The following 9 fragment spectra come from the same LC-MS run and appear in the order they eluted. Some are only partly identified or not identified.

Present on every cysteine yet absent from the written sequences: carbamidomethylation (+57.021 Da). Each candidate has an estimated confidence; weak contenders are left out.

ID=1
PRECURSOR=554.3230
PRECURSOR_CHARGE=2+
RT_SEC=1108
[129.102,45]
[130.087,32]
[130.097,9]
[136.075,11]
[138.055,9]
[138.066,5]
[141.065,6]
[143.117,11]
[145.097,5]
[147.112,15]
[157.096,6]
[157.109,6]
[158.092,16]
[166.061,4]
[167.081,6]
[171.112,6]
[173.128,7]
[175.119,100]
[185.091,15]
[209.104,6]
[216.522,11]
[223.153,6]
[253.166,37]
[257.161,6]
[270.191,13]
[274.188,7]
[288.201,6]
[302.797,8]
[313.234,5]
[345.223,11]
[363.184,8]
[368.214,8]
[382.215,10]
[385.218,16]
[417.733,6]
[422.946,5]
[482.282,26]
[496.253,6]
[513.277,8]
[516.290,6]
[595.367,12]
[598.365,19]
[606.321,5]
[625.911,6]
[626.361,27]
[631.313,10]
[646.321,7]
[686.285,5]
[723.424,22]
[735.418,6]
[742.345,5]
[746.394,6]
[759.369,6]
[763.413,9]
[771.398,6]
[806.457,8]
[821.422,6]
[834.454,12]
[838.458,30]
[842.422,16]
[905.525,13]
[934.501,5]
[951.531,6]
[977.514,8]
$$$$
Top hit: IRDQIHAVR (99%)
Peak annotations: 143.12 = internal AV-CO; 157.11 = y(1)-H2O+; 158.09 = y(1)-NH3+; 171.11 = internal AV; 175.12 = y(1)+; 209.10 = internal HA; 253.17 = b(2)-NH3+; 257.16 = y(2)-NH3+; 270.19 = b(2)+; 274.19 = y(2)+; 345.22 = y(3)+; 382.22 = b(6)++; 385.22 = b(3)+; 417.73 = b(7)++; 482.28 = y(4)+; 496.25 = b(4)-NH3+; 513.28 = b(4)+; 595.37 = y(5)+; 598.37 = a(5)+; 626.36 = b(5)+; 723.42 = y(6)+; 746.39 = b(6)-NH3+; 763.41 = b(6)+; 806.46 = a(7)+; 821.42 = y(7)-NH3+; 834.45 = b(7)+; 838.46 = y(7)+; 977.51 = y(8)-NH3+

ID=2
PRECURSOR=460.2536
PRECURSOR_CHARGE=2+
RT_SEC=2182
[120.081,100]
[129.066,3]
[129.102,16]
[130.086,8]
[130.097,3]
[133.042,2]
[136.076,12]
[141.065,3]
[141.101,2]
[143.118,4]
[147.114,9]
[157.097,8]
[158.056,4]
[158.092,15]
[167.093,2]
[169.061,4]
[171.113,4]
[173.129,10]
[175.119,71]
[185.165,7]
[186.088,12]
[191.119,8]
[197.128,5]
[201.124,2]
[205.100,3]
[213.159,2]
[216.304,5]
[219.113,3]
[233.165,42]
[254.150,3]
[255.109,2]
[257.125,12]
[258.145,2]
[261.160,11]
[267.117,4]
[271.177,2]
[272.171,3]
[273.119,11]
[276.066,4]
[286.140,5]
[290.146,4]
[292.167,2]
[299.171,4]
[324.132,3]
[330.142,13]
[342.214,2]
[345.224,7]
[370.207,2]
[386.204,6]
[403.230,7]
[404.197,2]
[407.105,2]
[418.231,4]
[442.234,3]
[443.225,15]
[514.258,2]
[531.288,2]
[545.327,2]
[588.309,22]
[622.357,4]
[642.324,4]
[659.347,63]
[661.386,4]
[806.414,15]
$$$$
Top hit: LFAGQIDR (99%)
Peak annotations: 120.08 = imm F; 129.07 = internal AG; 158.09 = y(1)-NH3+; 175.12 = y(1)+; 186.09 = internal GQ; 191.12 = internal FA-CO; 219.11 = internal FA; 233.17 = a(2)+; 257.13 = internal AGQ; 261.16 = b(2)+; 273.12 = y(2)-NH3+; 290.15 = y(2)+; 299.17 = internal GQI; 370.21 = internal AGQI; 386.20 = y(3)-NH3+; 403.23 = y(3)+; 514.26 = y(4)-NH3+; 531.29 = y(4)+; 588.31 = y(5)+; 642.32 = y(6)-NH3+; 659.35 = y(6)+; 806.41 = y(7)+

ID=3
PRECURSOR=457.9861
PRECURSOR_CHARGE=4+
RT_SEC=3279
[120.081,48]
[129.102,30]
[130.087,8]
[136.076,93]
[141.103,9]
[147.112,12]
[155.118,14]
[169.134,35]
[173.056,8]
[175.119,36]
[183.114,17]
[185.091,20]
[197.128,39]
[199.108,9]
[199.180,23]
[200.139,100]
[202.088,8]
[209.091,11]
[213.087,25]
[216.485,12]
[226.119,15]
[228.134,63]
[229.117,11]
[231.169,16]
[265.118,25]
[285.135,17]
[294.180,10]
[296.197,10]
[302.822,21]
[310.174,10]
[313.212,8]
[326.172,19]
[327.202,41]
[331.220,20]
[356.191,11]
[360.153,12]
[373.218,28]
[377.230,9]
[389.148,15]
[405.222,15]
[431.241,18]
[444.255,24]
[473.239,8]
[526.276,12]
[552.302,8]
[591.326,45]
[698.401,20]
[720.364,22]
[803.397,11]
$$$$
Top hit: DGENKPVVYEPGIHFK (90%)
Peak annotations: 120.08 = imm F; 129.10 = y(1)-H2O+; 130.09 = y(1)-NH3+; 136.08 = imm Y; 147.11 = y(1)+; 173.06 = b(2)+; 294.18 = y(2)+; 296.20 = internal PVV; 405.22 = y(7)-H2O++; 431.24 = y(3)+; 698.40 = y(6)+

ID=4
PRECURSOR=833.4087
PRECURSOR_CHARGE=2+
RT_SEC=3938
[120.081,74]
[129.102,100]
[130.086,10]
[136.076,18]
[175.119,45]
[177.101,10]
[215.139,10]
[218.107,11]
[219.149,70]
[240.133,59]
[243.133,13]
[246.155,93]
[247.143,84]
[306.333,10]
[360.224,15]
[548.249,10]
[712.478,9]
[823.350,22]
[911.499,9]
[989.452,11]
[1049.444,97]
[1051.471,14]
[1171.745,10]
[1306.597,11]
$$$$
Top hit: FVIEKPEFEGEDAR (90%)
Peak annotations: 120.08 = imm F; 175.12 = y(1)+; 215.14 = internal IE-CO; 219.15 = a(2)+; 243.13 = internal IE; 246.16 = y(2)+; 247.14 = b(2)+; 360.22 = b(3)+; 823.35 = y(7)+; 1049.44 = y(9)+; 1306.60 = y(11)+

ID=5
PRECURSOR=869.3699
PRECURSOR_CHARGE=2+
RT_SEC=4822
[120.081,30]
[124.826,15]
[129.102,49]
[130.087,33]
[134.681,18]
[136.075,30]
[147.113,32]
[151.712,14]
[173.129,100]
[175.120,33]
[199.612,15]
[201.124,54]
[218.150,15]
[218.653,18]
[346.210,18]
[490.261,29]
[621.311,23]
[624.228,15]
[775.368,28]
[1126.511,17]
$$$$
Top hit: TVMSEM[+15.9949]GYAMMGSGAAK (60%) or TVMSEMGYAM[+15.9949]MGSGAAK (20%) or TVM[+15.9949]SEMGYAMMGSGAAK (10%) or anything else (10%)
Peak annotations for the leading candidate: 129.10 = y(1)-H2O+; 130.09 = y(1)-NH3+; 136.08 = imm Y; 147.11 = y(1)+; 173.13 = a(2)+; 201.12 = b(2)+; 218.15 = y(2)+; 346.21 = y(4)+; 490.26 = y(6)+

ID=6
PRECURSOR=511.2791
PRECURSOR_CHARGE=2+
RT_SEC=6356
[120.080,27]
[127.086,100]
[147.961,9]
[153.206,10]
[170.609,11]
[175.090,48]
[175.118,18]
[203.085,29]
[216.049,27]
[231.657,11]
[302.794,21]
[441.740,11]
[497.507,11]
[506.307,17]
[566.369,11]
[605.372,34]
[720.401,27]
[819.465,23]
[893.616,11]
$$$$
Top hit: AMVDVFLAR (99%)
Peak annotations: 120.08 = imm F; 175.09 = a(2)+; 175.12 = y(1)+; 203.09 = b(2)+; 506.31 = y(4)+; 605.37 = y(5)+; 720.40 = y(6)+; 819.47 = y(7)+

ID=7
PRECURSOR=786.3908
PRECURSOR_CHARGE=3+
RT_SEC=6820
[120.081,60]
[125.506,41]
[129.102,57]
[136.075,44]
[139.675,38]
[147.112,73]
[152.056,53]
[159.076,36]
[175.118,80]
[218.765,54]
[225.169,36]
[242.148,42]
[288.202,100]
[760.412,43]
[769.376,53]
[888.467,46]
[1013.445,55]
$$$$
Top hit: EGREPSLEDLTNQQTEIELR (90%)
Peak annotations: 159.08 = a(2)+; 175.12 = y(1)+; 288.20 = y(2)+; 760.41 = y(6)+; 769.38 = b(7)+; 888.47 = y(7)+; 1013.45 = b(9)+

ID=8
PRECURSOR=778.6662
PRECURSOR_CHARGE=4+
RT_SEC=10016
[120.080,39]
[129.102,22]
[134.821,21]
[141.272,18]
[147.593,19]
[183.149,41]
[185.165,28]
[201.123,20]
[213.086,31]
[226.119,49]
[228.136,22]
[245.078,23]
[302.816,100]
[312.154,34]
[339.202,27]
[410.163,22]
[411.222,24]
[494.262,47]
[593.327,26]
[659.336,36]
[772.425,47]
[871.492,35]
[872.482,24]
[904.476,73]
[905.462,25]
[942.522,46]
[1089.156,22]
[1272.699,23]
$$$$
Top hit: KGSGTIDIVAPLSGEIVNIEDVPDVVFAEK (60%) or anything else (40%)
Peak annotations: 120.08 = imm F; 129.10 = y(1)-H2O+; 312.15 = internal DVP; 411.22 = internal VPDV; 494.26 = y(4)+; 593.33 = y(5)+; 659.34 = b(7)+; 772.43 = b(8)+; 871.49 = b(9)+; 904.48 = y(8)+; 942.52 = b(10)+

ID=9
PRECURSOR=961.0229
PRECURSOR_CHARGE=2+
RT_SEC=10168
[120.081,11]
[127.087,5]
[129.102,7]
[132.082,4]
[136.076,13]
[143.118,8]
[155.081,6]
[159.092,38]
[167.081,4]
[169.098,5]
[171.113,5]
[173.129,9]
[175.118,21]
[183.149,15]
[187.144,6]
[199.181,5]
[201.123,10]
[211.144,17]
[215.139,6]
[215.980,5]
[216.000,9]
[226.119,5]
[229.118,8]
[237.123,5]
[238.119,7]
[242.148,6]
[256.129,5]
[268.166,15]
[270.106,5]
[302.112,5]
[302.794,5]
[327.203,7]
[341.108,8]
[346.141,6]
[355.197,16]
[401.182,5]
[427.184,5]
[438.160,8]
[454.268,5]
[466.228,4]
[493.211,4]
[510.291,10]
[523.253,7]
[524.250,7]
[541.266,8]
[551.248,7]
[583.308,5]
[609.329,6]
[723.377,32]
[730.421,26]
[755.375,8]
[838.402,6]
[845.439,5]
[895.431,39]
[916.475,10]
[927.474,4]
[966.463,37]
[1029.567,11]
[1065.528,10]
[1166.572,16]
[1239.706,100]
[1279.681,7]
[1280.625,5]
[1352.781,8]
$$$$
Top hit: EGDGPLLPLLADIQQVSR (90%)
Peak annotations: 175.12 = y(1)+; 268.17 = internal GPL; 270.11 = internal DGP; 341.11 = b(4)-H2O+; 438.16 = b(5)-H2O+; 510.29 = internal PLLAD; 551.25 = b(6)-H2O+; 730.42 = y(6)+; 845.44 = y(7)+; 916.48 = y(8)+; 1029.57 = y(9)+; 1239.71 = y(11)+; 1352.78 = y(12)+

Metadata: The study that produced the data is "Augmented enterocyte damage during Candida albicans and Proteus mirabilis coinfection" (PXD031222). The study covers Candida albicans and Proteus mirabilis HI4320. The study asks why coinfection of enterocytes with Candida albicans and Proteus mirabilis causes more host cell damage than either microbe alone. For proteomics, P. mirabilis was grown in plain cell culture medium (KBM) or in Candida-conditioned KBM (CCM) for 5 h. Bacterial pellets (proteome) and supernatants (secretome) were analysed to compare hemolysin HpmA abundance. The sample: strain: HI4320; medium: KBM cell culture medium; treatment: none (unconditioned medium); time: 5 h. Digestion protease: trypsin. The peptides were measured on Q Exactive HF.